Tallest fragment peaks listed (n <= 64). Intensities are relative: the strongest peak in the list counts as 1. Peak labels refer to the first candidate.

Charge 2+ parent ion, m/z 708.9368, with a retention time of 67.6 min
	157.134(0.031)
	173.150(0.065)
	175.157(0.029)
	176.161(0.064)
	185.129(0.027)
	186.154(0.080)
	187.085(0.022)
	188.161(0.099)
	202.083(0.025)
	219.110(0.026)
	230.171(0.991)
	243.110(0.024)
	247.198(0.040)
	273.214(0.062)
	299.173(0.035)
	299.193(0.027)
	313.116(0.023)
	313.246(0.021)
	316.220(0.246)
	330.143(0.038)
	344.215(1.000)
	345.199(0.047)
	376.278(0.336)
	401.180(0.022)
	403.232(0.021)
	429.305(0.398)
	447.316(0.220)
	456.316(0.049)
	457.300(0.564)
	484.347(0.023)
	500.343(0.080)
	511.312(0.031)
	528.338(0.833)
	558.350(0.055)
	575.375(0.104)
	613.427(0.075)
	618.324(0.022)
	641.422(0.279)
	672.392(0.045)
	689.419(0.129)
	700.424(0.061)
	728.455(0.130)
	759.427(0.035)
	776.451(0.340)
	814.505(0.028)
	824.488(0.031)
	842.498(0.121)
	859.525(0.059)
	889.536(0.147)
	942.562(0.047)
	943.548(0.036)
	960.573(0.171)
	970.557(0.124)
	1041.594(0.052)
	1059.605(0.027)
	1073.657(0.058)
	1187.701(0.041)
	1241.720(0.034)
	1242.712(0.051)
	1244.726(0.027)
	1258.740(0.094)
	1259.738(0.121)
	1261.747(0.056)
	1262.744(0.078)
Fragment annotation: 157.134 -> int IA-CO; 185.129 -> int IA; 202.083 -> int SN; 230.171 -> whole tag; 243.110 -> int NQ; 316.220 -> a1; 330.143 -> int SNQ; 344.215 -> b1; 376.278 -> y1; 401.180 -> int SNQA; 429.305 -> a2; 447.316 -> y2; 457.300 -> b2; 500.343 -> a3; 511.312 -> b3-NH3; 528.338 -> b3; 558.350 -> y3-NH3; 575.375 -> y3; 613.427 -> a4; 641.422 -> b4; 672.392 -> y4-NH3; 689.419 -> y4; 700.424 -> precursor-NH3++; 728.455 -> b5; 759.427 -> y5-NH3; 776.451 -> y5; 814.505 -> a6; 824.488 -> b6-H2O; 842.498 -> b6; 889.536 -> y6; 942.562 -> y7-H2O; 943.548 -> y7-NH3; 960.573 -> y7; 970.557 -> b7; 1041.594 -> b8; 1073.657 -> y8
Assignment: [TMT6plex]-NIAISNQAK[TMT6plex]
ID confidence: high, 99%
Formula: C56[13C]8H111N15[15N]2O18; Monoisotopic mass: 1415.8502 Da; Share of listed intensity explained: 84%; Backbone bonds with an ion: 8 of 8; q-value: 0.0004; Protein's organism: Desulfitobacterium hafniense; Neutral mass: 1415.859 Da; Order not shown by the fragments: none

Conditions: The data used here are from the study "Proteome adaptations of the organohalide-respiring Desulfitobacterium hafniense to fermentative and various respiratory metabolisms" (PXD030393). Organism of origin: Desulfitobacterium hafniense DCB-2. Recorded for this sample: strain: DCB-2; material: cells; extract: OFF-Gel peptide fraction; fraction: 12. The peptides come from proteins digested with trypsin. Run on Orbitrap Fusion Lumos, fragmented with HCD.